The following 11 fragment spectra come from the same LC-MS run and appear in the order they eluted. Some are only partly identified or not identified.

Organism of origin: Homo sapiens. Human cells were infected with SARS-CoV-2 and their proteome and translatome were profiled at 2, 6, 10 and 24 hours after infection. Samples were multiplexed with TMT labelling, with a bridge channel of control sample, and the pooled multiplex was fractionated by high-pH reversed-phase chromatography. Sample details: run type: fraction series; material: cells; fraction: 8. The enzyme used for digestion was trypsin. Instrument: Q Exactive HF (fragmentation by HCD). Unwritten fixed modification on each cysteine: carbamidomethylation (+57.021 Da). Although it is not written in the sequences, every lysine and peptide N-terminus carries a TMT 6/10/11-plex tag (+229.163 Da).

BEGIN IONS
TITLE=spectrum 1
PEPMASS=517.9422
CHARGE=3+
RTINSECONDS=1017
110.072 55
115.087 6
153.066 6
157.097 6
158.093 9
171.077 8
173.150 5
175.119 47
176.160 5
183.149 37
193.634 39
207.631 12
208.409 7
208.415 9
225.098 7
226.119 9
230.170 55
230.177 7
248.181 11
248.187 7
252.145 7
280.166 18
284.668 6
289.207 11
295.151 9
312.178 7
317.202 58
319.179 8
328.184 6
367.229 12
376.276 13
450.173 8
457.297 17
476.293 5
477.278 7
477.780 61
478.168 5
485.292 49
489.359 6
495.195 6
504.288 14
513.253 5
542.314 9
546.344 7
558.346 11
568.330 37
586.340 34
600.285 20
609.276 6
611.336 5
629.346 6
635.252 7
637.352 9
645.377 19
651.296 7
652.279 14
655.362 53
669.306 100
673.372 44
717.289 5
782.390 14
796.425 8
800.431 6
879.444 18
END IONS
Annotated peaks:
* 175.119 = y1
* 312.178 = y2
* 513.253 = y4
* 600.285 = y5
* 669.306 = y6
* 782.390 = y7
* 879.444 = y8
* 317.202 = b1
* 485.292 = b3
* 586.340 = b4
* 673.372 = b5
* 158.093 = y1-NH3
* 295.151 = y2-NH3
* 651.296 = y6-H2O
* 652.279 = y6-NH3
* 568.330 = b4-H2O
* 655.362 = b5-H2O
* 289.207 = a1
* 457.297 = a3
* 558.346 = a4
* 645.377 = a5
* 225.098 = int(SH)
* 280.166 = int(PIS(-h2o))
* 110.072 = H immonium
* 230.170 = cleaved tag
Leading candidate: SPATSPIS(-h2o)SNSHR 90%

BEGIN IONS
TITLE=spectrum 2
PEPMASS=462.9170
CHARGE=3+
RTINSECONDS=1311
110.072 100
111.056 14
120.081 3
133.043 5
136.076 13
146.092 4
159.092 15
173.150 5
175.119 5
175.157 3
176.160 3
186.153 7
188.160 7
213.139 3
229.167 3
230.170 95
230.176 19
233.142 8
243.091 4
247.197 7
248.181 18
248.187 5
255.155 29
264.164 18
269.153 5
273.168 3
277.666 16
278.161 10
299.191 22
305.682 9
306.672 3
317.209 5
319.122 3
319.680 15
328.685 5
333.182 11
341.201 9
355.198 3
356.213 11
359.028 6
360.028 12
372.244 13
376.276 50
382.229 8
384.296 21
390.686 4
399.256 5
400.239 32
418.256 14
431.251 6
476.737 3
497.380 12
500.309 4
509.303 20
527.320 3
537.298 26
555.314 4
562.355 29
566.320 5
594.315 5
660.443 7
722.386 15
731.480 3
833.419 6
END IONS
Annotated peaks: -
Leading candidate: unknown

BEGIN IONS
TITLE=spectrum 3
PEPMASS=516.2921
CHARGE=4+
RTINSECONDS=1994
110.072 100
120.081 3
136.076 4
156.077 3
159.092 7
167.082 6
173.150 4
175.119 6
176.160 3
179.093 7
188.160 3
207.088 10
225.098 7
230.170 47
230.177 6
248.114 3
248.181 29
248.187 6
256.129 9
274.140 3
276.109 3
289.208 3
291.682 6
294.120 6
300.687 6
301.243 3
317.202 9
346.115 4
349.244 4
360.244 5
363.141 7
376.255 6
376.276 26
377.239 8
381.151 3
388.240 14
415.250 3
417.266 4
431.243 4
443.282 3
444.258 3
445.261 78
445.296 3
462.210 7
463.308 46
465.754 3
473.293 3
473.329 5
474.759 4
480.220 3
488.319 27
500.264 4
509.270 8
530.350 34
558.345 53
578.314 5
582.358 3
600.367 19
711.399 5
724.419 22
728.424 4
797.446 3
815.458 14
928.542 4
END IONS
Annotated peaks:
* 376.276 = y1
* 463.308 = y2
* 600.367 = y3
* 300.687 = y3 2+
* 728.424 = y4
* 815.458 = y5
* 928.542 = y6
* 317.202 = b1
* 388.240 = b2
* 445.261 = b3
* 558.345 = b4
* 724.419 = b6
* 431.243 = b7 2+
* 474.759 = b8 2+
* 445.296 = y2-H2O
* 582.358 = y3-H2O
* 291.682 = y3-H2O 2+
* 711.399 = y4-NH3
* 797.446 = y5-H2O
* 465.754 = b8-H2O 2+
* 509.270 = b9-H2O 2+
* 289.208 = a1
* 360.244 = a2
* 417.266 = a3
* 530.350 = a4
* 167.082 = int(PS(-h2o))
* 179.093 = int(S(-h2o)H-CO)
* 207.088 = int(S(-h2o)H)
* 225.098 = int(HS)
* 256.129 = int(SSV-H2O)
* 274.140 = int(SSV)
* 276.109 = int(S(-h2o)HS-H2O)
* 294.120 = int(S(-h2o)HS)
* 381.151 = int(S(-h2o)HSS)
* 110.072 = H immonium
* 230.170 = cleaved tag
Leading candidate: SAGLPS(-h2o)HSSVISQHSK 75%; SAGLPSHS(-h2o)SVISQHSK 10%
Positional isomers that this scan does not fully resolve.

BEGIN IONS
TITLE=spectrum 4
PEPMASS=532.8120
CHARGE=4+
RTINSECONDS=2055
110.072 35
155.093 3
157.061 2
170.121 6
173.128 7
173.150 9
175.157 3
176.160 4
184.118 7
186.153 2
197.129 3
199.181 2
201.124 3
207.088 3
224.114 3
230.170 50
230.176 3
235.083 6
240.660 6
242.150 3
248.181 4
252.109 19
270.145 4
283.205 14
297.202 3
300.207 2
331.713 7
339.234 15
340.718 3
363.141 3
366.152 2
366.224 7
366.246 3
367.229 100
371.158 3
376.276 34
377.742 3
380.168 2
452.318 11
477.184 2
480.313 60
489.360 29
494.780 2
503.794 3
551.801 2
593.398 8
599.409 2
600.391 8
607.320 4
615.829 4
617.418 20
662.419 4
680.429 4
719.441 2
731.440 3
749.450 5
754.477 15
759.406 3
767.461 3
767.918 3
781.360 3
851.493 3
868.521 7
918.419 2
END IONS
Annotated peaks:
* 376.276 = y1
* 489.360 = y2
* 617.418 = y3
* 754.477 = y4
* 377.742 = y4 2+
* 868.521 = y5
* 767.918 = y11 2+
* 367.229 = b1
* 184.118 = b1 2+
* 480.313 = b2
* 240.660 = b2 2+
* 593.398 = b3
* 297.202 = b3 2+
* 680.429 = b4
* 340.718 = b4 2+
* 767.461 = b5
* 599.409 = y3-H2O
* 600.391 = y3-NH3
* 851.493 = y5-NH3
* 494.780 = y6-NH3 2+
* 551.801 = y7-NH3 2+
* 615.829 = y8-NH3 2+
* 759.406 = y11-NH3 2+
* 662.419 = b4-H2O
* 331.713 = b4-H2O 2+
* 749.450 = b5-H2O
* 339.234 = a1
* 452.318 = a2
* 173.128 = int(IS-CO)
* 201.124 = int(IS)
* 224.114 = int(NH-CO)
* 242.150 = int(LQ)
* 252.109 = int(NH)
* 366.152 = int(NHN)
* 380.168 = int(QNH)
* 110.072 = H immonium
* 230.170 = cleaved tag
Leading candidate: HLISSLQNHNHQLK selected as M+1 99%

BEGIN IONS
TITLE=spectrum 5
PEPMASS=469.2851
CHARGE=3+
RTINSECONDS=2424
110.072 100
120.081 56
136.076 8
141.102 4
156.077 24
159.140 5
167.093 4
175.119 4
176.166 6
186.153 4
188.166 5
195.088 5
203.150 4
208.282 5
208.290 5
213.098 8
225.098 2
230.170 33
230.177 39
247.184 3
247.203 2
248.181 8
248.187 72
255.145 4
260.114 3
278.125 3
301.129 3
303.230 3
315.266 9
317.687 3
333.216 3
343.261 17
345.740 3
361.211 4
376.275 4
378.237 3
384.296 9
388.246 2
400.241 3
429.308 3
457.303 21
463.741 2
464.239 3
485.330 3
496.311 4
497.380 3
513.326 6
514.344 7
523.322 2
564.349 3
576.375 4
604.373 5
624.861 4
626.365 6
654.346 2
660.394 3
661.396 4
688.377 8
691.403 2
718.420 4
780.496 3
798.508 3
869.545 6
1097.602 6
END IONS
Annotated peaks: -
Leading candidate: unknown

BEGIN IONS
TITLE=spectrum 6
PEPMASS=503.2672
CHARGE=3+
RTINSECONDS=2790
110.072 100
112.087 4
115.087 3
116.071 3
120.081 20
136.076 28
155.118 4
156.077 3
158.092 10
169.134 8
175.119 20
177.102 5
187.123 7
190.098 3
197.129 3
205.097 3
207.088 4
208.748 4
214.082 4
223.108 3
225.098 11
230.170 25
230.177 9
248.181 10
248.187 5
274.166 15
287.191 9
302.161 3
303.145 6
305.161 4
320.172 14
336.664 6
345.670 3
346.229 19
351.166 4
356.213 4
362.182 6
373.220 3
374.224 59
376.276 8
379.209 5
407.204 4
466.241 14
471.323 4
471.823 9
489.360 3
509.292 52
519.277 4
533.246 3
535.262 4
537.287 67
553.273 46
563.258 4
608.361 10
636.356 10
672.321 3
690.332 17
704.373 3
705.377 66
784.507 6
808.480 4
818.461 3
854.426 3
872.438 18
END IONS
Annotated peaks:
* 175.119 = y1
* 379.209 = y3
* 466.241 = y4
* 553.273 = y5
* 690.332 = y6
* 345.670 = y6 2+
* 872.438 = y8
* 287.191 = b1
* 374.224 = b2
* 537.287 = b3
* 636.356 = b4
* 705.377 = b5
* 818.461 = b6
* 158.092 = y1-NH3
* 305.161 = y2-NH3
* 362.182 = y3-NH3
* 535.262 = y5-H2O
* 672.321 = y6-H2O
* 336.664 = y6-H2O 2+
* 854.426 = y8-H2O
* 356.213 = b2-H2O
* 519.277 = b3-H2O
* 346.229 = a2
* 509.292 = a3
* 608.361 = a4
* 177.102 = int(GF-CO)
* 205.097 = int(GF)
* 207.088 = int(HS-H2O)
* 225.098 = int(HS)
* 302.161 = int(S(-h2o)IH-H2O)
* 320.172 = int(S(-h2o)IH)
* 407.204 = int(S(-h2o)IHS)
* 110.072 = H immonium
* 112.087 = R-NH3 immonium
* 120.081 = F immonium
* 136.076 = Y immonium
* 230.170 = cleaved tag
Leading candidate: GSYVS(-h2o)IHSSGFR 90%

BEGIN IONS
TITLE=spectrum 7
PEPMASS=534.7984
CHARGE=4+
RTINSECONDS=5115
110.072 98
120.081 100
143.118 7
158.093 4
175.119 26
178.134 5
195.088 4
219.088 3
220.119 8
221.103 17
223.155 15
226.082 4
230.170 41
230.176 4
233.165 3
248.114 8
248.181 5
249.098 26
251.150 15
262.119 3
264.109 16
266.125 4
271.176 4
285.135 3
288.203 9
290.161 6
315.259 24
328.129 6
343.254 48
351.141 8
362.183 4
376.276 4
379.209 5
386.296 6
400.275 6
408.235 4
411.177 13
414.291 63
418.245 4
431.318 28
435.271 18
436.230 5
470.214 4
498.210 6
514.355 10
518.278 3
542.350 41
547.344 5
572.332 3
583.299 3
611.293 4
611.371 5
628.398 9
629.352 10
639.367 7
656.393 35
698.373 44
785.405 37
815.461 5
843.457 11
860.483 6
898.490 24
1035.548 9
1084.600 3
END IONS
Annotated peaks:
* 175.119 = y1
* 288.203 = y2
* 435.271 = y3
* 572.332 = y4
* 629.352 = y5
* 698.373 = y6
* 785.405 = y7
* 898.490 = y8
* 1035.548 = y9
* 518.278 = y9 2+
* 343.254 = b1
* 414.291 = b2
* 542.350 = b3
* 656.393 = b4
* 860.483 = b6
* 158.093 = y1-NH3
* 271.176 = y2-NH3
* 418.245 = y3-NH3
* 639.367 = b4-NH3
* 843.457 = b6-NH3
* 1084.600 = b8-NH3
* 315.259 = a1
* 386.296 = a2
* 514.355 = a3
* 628.398 = a4
* 195.088 = int(GH)
* 223.155 = int(HL-CO)
* 251.150 = int(HL)
* 262.119 = int(NF)
* 264.109 = int(S(-h2o)GH)
* 266.125 = int(QH)
* 285.135 = int(HF)
* 351.141 = int(SS(-h2o)GH)
* 379.209 = int(LQH)
* 411.177 = int(S(-h2o)GHF)
* 436.230 = int(GLQH)
* 110.072 = H immonium
* 120.081 = F immonium
* 230.170 = cleaved tag
Leading candidate: IAQNFGLQHLSS(-h2o)GHFLR 90%

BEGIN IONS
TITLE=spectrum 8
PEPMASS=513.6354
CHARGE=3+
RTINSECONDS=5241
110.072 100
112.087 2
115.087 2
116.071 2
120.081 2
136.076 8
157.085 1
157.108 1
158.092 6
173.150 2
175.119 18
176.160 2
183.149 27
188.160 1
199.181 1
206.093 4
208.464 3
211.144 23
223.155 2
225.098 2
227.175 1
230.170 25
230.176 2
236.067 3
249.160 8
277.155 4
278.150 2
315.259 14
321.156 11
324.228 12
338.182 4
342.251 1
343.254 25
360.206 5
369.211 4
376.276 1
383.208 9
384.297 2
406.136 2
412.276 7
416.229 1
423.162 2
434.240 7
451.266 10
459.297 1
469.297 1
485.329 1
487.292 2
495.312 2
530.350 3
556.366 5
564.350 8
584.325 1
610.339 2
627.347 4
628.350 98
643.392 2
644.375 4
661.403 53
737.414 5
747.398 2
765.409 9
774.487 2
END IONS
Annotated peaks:
* 175.119 = y1
* 338.182 = y2
* 451.266 = y3
* 564.350 = y4
* 661.403 = y5
* 774.487 = y6
* 343.254 = b1
* 412.276 = b2
* 628.350 = b4
* 765.409 = b5
* 383.208 = b5 2+
* 157.108 = y1-H2O
* 158.092 = y1-NH3
* 321.156 = y2-NH3
* 434.240 = y3-NH3
* 644.375 = y5-NH3
* 495.312 = b3-H2O
* 610.339 = b4-H2O
* 747.398 = b5-H2O
* 315.259 = a1
* 485.329 = a3
* 737.414 = a5
* 183.149 = int(IP-CO)
* 199.181 = int(IL-CO)
* 211.144 = int(IP)
* 227.175 = int(IL)
* 249.160 = int(LY-CO)
* 277.155 = int(LY)
* 324.228 = int(IPI)
* 423.162 = int(S(-h2o)TDH)
* 487.292 = int(PILY)
* 110.072 = H immonium
* 112.087 = R-NH3 immonium
* 136.076 = Y immonium
* 230.170 = cleaved tag
Leading candidate: LS(-h2o)TDHIPILYR 85%; LST(-h2o)DHIPILYR 5%
Positional isomers that this scan does not fully resolve.

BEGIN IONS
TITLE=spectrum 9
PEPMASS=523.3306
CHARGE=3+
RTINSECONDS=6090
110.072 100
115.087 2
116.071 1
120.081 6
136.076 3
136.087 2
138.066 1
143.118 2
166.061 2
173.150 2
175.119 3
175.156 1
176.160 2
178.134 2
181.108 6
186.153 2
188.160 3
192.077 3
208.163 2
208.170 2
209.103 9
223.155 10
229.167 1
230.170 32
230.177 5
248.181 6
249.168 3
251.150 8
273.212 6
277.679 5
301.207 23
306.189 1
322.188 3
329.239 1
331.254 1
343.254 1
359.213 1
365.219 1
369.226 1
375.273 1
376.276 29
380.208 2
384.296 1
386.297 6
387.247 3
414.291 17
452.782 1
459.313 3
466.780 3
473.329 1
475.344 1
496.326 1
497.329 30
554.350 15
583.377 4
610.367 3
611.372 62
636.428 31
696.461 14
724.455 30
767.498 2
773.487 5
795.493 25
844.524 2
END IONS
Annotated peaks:
* 376.276 = y1
* 636.428 = y3
* 773.487 = y4
* 387.247 = y4 2+
* 844.524 = y5
* 301.207 = b1
* 414.291 = b2
* 497.329 = b3
* 554.350 = b4
* 611.372 = b5
* 724.455 = b6
* 795.493 = b7
* 466.780 = b8 2+
* 273.212 = a1
* 386.297 = a2
* 583.377 = a5
* 696.461 = a6
* 767.498 = a7
* 181.108 = int(AH-CO)
* 209.103 = int(AH)
* 223.155 = int(HL-CO)
* 251.150 = int(HL)
* 322.188 = int(IAH)
* 110.072 = H immonium
* 120.081 = F immonium
* 230.170 = cleaved tag
Leading candidate: ALT(-h2o)GGIAHLFK 90%

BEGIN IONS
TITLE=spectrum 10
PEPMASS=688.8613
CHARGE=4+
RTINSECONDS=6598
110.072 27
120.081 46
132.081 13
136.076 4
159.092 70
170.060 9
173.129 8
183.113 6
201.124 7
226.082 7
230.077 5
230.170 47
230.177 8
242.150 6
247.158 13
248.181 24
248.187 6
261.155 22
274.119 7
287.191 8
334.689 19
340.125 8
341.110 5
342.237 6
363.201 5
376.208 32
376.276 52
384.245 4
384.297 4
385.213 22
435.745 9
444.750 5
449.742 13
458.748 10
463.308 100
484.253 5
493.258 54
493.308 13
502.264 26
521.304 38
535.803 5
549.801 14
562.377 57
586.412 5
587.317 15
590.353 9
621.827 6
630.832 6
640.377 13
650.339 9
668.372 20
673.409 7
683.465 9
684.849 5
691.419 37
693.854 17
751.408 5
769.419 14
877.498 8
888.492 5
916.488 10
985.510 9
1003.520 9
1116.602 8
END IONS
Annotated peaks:
* 376.276 = y1
* 463.308 = y2
* 562.377 = y3
* 691.419 = y4
* 877.498 = y5
* 287.191 = b1
* 384.245 = b2
* 521.304 = b3
* 261.155 = b3 2+
* 668.372 = b4
* 334.689 = b4 2+
* 769.419 = b5
* 385.213 = b5 2+
* 916.488 = b6
* 458.748 = b6 2+
* 1003.520 = b7
* 502.264 = b7 2+
* 1116.602 = b8
* 587.317 = b9 2+
* 630.832 = b10 2+
* 673.409 = y4-H2O
* 751.408 = b5-H2O
* 376.208 = b5-H2O 2+
* 449.742 = b6-H2O 2+
* 985.510 = b7-H2O
* 493.258 = b7-H2O 2+
* 549.801 = b8-H2O 2+
* 621.827 = b10-H2O 2+
* 650.339 = b11-H2O 2+
* 693.854 = b12-H2O 2+
* 493.308 = a3
* 640.377 = a4
* 888.492 = a6
* 173.129 = int(SL-CO)
* 183.113 = int(SL-H2O)
* 201.124 = int(SL)
* 230.077 = int(ND)
* 242.150 = int(LQ)
* 110.072 = H immonium
* 120.081 = F immonium
* 159.092 = W immonium
* 230.170 = cleaved tag
Leading candidate: GPHFTFSLGSGSLQNDWEVSK selected as M+1 99%

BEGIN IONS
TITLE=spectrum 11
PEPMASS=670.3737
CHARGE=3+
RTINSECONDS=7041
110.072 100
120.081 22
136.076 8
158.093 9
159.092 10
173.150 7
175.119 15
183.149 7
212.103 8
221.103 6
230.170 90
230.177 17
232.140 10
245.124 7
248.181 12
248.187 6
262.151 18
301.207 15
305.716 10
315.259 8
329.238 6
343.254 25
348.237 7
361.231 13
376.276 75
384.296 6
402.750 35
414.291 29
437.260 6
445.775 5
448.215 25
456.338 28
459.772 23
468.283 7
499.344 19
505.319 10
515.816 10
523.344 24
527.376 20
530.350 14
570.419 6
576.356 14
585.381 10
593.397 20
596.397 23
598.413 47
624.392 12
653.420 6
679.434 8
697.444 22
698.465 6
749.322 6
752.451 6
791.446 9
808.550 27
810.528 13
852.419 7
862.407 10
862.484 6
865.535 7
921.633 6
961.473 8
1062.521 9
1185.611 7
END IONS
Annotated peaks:
* 175.119 = y1
* 262.151 = y2
* 448.215 = y4
* 749.322 = y6
* 862.407 = y7
* 961.473 = y8
* 1062.521 = y9
* 301.207 = b1
* 414.291 = b2
* 527.376 = b3
* 596.397 = b4
* 697.444 = b5
* 810.528 = b6
* 158.093 = y1-NH3
* 245.124 = y2-NH3
* 679.434 = b5-H2O
* 515.816 = b8-H2O 2+
* 110.072 = H immonium
* 159.092 = W immonium
* 230.170 = cleaved tag
Leading candidate: ALLS(-h2o)TLHTVLWDGESR 80%; ALLST(-h2o)LHTVLWDGESR 5%
Positional isomers that this scan does not fully resolve.